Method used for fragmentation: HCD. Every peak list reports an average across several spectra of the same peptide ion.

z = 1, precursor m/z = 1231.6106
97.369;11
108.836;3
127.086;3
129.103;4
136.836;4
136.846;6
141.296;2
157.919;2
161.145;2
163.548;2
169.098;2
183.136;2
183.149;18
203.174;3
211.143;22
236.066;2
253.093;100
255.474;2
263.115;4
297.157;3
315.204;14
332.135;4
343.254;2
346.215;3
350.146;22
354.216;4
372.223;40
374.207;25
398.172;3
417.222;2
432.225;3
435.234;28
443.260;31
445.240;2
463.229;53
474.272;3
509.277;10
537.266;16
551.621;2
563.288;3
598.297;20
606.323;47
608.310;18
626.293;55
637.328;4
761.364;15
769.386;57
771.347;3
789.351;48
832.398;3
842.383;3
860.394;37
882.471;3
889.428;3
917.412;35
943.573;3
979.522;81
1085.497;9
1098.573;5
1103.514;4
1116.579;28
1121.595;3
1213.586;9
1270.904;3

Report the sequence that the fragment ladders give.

In neutral form, the 1+ precursor at m/z 1231.6106 has a mass of 1230.603 Da.

y series | from C-terminus | start H2O + H+ (19.018):
y? 315.204: +296.186 = a gap of unknown composition
y? 372.223: +57.019 = G
y? 443.260: +71.037 = A
y? 606.323: +163.063 = Y
y? 769.386: +163.063 = Y
y? 882.471: +113.085 = L/I
y? 979.522: +97.051 = P
y? 1116.579: +137.057 = H
From the last y ion to the whole peptide (MH+): 115.03 = D

The b series is read from the N-terminus and starts from a proton (1.007):
b2 253.093: +252.086 = a gap consistent with D + H
b3 350.146: +97.053 = P
b4 463.229: +113.083 = L/I
b5 626.293: +163.064 = Y
b6 789.351: +163.058 = Y
b7 860.394: +71.043 = A
b8 917.412: +57.018 = G
b10 1085.497: +168.085 = a gap consistent with A + P
Step from the final b ion to the whole peptide (MH+ - H2O): 128.10 = K

Result: DHPLYYAG<168.085>K, incomplete where a mass is shown. Mass does not tell L from I, so L stands for either.

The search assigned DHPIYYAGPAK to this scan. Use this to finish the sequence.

PA accounts for the 168.085 gap (calc. 168.090).
Whole peptide: calculated 1230.603 Da, measured 1230.603.

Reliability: near certain
Peak assignments: y3 (315.204), y4 (372.223), y5 (443.260), y6 (606.323), y7 (769.386), y8 (882.471), y9 (979.522), y10 (1116.579), b2 (253.093), b3 (350.146), b4 (463.229), b5 (626.293), b6 (789.351), b7 (860.394), b8 (917.412), b10 (1085.497), y1-H2O (129.103), y4-H2O (354.216), b6-H2O (771.347), b7-H2O (842.383), a4 (435.234), a5 (598.297), a6 (761.364), a7 (832.398), a8 (889.428), prec-H2O (1213.586), internal-PA (169.098), internal-PI-CO (183.149), internal-PI (211.143), internal-AGPA (297.157), internal-PIY (374.207), internal-YYA (398.172), internal-PIYY (537.266), internal-PIYYA (608.310)